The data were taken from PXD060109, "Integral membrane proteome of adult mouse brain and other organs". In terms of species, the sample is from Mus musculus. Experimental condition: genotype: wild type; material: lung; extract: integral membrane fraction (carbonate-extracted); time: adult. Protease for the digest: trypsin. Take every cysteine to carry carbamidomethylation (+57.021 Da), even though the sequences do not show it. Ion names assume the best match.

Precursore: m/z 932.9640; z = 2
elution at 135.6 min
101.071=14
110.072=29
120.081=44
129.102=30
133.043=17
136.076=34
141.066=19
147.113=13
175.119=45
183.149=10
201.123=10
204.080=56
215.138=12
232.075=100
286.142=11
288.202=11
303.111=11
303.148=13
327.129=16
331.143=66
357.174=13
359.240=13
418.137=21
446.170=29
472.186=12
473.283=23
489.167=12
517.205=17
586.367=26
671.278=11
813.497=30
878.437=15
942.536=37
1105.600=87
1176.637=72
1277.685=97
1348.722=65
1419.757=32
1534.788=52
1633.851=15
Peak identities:
- a1, 133.043
- Imm-Y, 136.076
- y1, 175.119
- a2, 204.080
- b2, 232.075
- internal AVD, 286.142
- y2, 288.202
- a3, 303.148
- b3, 331.143
- internal ENI, 357.174
- y3, 359.240
- b4, 446.170
- y4, 473.283
- b5, 517.205
- y5, 586.367
- b7-H2O, 671.278
- y7, 813.497
- y8, 942.536
- y9, 1105.600
- y10, 1176.637
- y11, 1277.685
- y12, 1348.722
- y13, 1419.757
- y14, 1534.788
- y15, 1633.851
Suggested sequence: CAVDAATAYENILNAIR
Probability correct: 0.99
Modifications: only the fixed ones
Precursor mass error: -0.8 ppm
Intensity explained: 78%
Species: Mus musculus